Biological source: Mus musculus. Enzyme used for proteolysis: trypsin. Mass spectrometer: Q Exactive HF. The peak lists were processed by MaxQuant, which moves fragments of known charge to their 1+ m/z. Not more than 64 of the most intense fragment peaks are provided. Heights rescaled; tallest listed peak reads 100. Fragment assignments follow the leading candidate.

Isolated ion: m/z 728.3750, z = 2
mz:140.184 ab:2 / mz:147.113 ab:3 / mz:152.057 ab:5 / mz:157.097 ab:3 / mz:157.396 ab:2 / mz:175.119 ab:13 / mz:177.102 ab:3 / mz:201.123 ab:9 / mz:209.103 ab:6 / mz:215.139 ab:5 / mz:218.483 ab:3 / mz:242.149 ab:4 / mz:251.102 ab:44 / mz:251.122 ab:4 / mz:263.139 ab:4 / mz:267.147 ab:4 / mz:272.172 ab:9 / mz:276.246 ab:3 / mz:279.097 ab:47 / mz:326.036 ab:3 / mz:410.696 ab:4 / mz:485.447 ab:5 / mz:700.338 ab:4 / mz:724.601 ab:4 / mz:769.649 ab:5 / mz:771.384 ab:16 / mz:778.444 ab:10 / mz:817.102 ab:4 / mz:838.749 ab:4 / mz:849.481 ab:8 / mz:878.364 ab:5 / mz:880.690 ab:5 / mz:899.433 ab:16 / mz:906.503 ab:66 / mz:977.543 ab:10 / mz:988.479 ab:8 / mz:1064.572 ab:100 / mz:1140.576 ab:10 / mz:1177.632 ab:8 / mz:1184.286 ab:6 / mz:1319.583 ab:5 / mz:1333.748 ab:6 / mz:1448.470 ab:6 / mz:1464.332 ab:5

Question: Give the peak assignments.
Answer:
1064.57  y10
906.50  y8
279.10  b2
251.10  a2
175.12  y1
778.44  y6
977.54  y9
201.12  int(LS)
849.48  y7

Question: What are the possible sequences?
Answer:
1) DYLSAGAETFLLR: 99%

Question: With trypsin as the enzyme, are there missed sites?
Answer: No missed cleavages.

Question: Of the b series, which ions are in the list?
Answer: b2.

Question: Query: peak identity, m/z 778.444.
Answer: m/z 778.444, ion y6, the last 6 residues (ETFLLR), charge 1+.

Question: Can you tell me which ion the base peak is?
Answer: m/z 1064.572 is identified as y10, representing the last 10 residues (SAGAETFLLR), charge 1+.